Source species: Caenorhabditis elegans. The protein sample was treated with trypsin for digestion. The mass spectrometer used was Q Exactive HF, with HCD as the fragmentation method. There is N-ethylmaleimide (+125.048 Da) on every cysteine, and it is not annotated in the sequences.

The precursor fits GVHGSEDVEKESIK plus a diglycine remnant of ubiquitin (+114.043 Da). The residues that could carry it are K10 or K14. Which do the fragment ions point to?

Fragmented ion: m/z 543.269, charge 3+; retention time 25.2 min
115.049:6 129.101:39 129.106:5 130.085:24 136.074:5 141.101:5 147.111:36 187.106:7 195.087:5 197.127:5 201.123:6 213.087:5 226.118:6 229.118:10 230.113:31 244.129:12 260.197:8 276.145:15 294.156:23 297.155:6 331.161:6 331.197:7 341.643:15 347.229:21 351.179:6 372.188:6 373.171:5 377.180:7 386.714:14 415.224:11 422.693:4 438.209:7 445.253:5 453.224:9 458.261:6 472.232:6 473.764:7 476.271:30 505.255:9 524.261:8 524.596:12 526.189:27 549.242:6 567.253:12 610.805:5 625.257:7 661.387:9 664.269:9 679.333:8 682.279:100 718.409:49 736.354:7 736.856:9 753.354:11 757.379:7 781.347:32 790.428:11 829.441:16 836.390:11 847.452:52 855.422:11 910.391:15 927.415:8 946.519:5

When tested against y1 at 147.111, y3 at 347.229 and y4 at 476.271, the placement at K10 holds and the placement at K14 does not. Site assignment: K10 (GVHGSEDVEK(gg)ESIK).

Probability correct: 0.99
Assignments:
a2 129.101
y1-NH3 130.085
y1 147.111
internal-HG 195.087
internal-SI 201.123
internal-VE 229.118
y2 260.197
b3-H2O 276.145
b3 294.156
b7++ 341.643
y3 347.229
b4 351.179
internal-EK(gg) 372.188
y6-H2O++ 415.224
b5 438.209
y4-H2O 458.261
y7++ 473.764
y4 476.271
y13+++ 524.261
y13+++ isotope 524.596
b6-H2O 549.242
b6 567.253
b7-H2O 664.269
b7 682.279
y5 718.409
y12++ 736.354
y12++ isotope 736.856
a8 753.354
b8 781.347
y6-H2O 829.441
y6 847.452
b9 910.391
y7 946.519